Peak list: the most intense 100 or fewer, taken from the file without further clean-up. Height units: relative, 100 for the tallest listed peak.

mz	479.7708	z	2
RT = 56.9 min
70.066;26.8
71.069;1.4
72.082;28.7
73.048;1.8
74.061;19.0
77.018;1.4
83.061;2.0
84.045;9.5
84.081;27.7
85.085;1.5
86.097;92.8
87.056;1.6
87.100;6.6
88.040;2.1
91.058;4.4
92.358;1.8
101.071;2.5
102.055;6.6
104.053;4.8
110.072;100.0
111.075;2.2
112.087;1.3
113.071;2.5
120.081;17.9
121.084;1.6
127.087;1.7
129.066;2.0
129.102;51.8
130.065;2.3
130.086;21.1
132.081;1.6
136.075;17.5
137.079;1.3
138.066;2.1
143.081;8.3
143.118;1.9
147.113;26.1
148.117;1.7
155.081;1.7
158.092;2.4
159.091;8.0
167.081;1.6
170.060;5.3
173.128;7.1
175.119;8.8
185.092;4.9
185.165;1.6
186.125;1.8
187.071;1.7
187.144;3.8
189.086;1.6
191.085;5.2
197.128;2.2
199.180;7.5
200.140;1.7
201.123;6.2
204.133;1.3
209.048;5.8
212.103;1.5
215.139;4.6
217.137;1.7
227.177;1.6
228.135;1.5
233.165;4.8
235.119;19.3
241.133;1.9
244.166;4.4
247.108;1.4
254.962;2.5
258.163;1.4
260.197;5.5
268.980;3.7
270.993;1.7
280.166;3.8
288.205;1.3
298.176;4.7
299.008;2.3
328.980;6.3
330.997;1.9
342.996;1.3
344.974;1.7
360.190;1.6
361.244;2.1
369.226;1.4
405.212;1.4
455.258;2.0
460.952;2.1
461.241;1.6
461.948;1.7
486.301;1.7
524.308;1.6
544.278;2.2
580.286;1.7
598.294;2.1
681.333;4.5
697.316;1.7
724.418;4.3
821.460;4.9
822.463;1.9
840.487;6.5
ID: HPSIYTIK
Confidence: 98%
Also possible: none
Molecular formula: C45H71N11O12; Calculated mass: 957.5284 Da; Mass error: -1.4 ppm; Cleavages seen: 5 of 7; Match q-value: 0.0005; From protein: FAS1 domain-containing protein (GLYMA_18G076600, A0A368UGI6); Residues: 73-80; Protein's organism: Glycine max; Precursor neutral mass: 957.527 Da
Peak annotations: 147.113 y1 +K | 260.197 y2 +I | 361.244 y3 +T | 524.308 y4 +Y | 724.418 y6 +SI | 235.119 b2 +HP | 598.294 b5 +SIY | 129.102 y1-18 | 130.086 y1-17 | 580.286 b5-18 | 681.333 b6-18 | 167.081 int PS-18 | 173.128 int SI-28 | 185.092 int PS | 187.144 int TI-28 | 197.128 int TI-18 | 201.123 int SI | 215.139 int TI | 280.166 int PSI-18 | 298.176 int PSI | 461.241 int PSIY | 70.066 P immonium | 74.061 T immonium | 84.081 K-17 immonium | 86.097 L/I immonium | 110.072 H immonium | 136.075 Y immonium | 71.069 P immonium M+1 | 85.085 K-17 immonium M+1 | 87.100 L/I immonium M+1 | 111.075 H immonium M+1 | 137.079 Y immonium M+1 | 148.117 y1 M+1

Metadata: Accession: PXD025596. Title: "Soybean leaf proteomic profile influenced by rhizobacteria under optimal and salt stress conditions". Organism of origin: Glycine max. Sample conditions: material: leaf; setting: growth chamber, vermiculite; time: 28 days after planting. Digested with trypsin. The instrument used was Q Exactive HF.